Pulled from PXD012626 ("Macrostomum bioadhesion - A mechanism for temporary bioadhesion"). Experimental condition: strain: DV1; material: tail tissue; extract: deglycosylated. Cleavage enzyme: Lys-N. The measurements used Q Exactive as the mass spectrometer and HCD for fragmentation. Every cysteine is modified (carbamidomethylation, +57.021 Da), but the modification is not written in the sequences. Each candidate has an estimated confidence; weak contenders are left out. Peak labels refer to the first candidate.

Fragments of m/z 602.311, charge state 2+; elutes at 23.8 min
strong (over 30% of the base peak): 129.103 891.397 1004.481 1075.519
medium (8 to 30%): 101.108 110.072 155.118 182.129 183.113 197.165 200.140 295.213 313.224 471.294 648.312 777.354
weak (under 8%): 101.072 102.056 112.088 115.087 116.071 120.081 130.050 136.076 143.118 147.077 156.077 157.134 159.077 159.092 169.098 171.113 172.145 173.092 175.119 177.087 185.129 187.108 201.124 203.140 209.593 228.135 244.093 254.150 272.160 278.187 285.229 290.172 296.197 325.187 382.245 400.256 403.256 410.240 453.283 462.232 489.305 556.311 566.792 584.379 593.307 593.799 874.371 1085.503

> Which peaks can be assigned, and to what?
a1 101.108; immonium E 102.056; immonium R-NH3 112.088; int AI-CO 157.134; y2-H2O 159.077; immonium W 159.092; a2 172.145; y2 177.087; b2-H2O 182.129; b2-NH3 183.113; int AI 185.129; b2 200.140; int IN 228.135; int NE 244.093; a3 285.229; b3-H2O 295.213; b3-NH3 296.197; b3 313.224; b4-NH3 410.240; y4 462.232; b5 556.311; precursor-H2O^2 593.307; precursor-NH3^2 593.799; y5 648.312; y6 777.354; y7-NH3 874.371; y7 891.397; y8 1004.481; y9 1075.519

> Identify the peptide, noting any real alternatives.
KAINEWRESA
Estimated probability: 0.99

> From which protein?
Uncharacterized protein (BOX15_Mlig005152g1, A0A267GCW9), residues 107 to 116 (shared; other genes: 3).

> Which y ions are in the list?
y2, y4, y5, y6, y7, y8 and y9.